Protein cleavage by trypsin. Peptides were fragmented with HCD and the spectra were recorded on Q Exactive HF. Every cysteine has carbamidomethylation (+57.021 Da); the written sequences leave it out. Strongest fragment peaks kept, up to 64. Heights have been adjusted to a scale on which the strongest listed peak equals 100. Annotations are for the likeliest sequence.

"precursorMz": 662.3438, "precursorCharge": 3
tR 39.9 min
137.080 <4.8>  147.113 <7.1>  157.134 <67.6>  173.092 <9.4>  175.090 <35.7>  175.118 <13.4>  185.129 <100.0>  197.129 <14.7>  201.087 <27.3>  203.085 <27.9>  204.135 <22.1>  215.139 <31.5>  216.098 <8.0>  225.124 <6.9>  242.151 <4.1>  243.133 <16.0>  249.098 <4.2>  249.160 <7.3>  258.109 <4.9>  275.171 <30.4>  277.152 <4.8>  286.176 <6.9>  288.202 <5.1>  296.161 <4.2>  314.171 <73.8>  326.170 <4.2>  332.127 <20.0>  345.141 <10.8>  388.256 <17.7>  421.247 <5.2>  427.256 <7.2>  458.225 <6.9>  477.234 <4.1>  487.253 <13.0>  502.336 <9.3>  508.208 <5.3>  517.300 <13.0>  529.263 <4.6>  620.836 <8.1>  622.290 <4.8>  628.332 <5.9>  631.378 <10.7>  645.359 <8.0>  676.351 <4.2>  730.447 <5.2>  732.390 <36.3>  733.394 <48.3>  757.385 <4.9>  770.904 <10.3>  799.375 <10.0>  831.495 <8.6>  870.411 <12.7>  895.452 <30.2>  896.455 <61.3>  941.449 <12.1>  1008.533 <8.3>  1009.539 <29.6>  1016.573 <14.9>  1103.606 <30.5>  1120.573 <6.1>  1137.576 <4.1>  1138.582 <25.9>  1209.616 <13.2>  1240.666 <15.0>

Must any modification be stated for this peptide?
None.

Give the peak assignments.
a2 at 175.090 | y1 at 175.118 | b2 at 203.085 | internal ITA at 286.176 | y2 at 288.202 | b3 at 332.127 | internal QTVE at 458.225 | y4 at 502.336 | y11++ at 620.836 | y5 at 631.378 | y12-NH3++ at 676.351 | y6 at 730.447 | y14++ at 770.904 | y7 at 831.495 | y9 at 1016.573 | y10 at 1103.606 | y11 at 1240.666

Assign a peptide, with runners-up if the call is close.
{"MAEITAQHSGQTVETIIR": 0.99}
Likely co-fragmented peptide: LAELYSQELAGK (2+, m/z 661.36): y1 at 147.113 | b2 at 185.129 | y2 at 204.135 | y3 at 275.171 | b3 at 314.171 | y4 at 388.256 | b4 at 427.256 | y5 at 517.300 | y6 at 645.359 | y7 at 732.390 | y8 at 895.452 | y9 at 1008.533 | y10 at 1137.576